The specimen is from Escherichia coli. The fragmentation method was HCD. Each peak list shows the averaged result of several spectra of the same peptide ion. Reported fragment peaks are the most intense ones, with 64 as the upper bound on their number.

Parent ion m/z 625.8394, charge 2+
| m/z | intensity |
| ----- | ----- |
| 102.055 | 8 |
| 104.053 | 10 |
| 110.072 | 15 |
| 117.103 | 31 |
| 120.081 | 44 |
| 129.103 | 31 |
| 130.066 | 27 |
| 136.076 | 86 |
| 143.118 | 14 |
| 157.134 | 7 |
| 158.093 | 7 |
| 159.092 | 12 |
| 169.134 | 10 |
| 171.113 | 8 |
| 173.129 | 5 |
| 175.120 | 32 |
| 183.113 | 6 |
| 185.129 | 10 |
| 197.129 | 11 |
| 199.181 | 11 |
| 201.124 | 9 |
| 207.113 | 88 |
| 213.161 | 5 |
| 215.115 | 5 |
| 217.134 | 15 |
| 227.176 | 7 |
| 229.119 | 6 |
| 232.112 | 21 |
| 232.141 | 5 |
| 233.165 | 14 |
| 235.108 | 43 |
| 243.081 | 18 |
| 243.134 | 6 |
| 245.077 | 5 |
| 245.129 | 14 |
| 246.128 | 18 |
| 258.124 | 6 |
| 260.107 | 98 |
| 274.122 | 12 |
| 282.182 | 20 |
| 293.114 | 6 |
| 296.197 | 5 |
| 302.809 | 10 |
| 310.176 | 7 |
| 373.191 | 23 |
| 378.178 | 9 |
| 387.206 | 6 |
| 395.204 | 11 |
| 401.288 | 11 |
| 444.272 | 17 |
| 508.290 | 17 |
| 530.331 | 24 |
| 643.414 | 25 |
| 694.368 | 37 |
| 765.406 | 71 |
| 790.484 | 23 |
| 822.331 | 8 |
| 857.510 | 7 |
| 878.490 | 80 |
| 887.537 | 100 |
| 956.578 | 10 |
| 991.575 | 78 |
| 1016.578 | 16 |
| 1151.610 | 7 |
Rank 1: VC(cam)IIAWIYGR
Confidence in the match: near certain
Mods: carbamidomethylation on C2 | Formula: C59H91N15O13S | Explained intensity: 48% | Bond coverage: 9 of 9
Assigned peaks: 136.076 -> Y immonium, 157.134 -> internal-IA-CO, 158.093 -> y1-NH3, 159.092 -> W immonium, 175.120 -> y1, 185.129 -> internal-IA, 199.181 -> internal-II-CO, 215.115 -> y2-NH3, 227.176 -> internal-II, 232.112 -> a2, 232.141 -> y2, 246.128 -> internal-C(cam)I-CO, 258.124 -> internal-AW, 260.107 -> b2, 274.122 -> internal-C(cam)I, 373.191 -> b3, 378.178 -> y3-NH3, 387.206 -> internal-C(cam)II, 395.204 -> y3, 508.290 -> y4, 694.368 -> y5, 765.406 -> y6, 878.490 -> y7, 991.575 -> y8, 1151.610 -> y9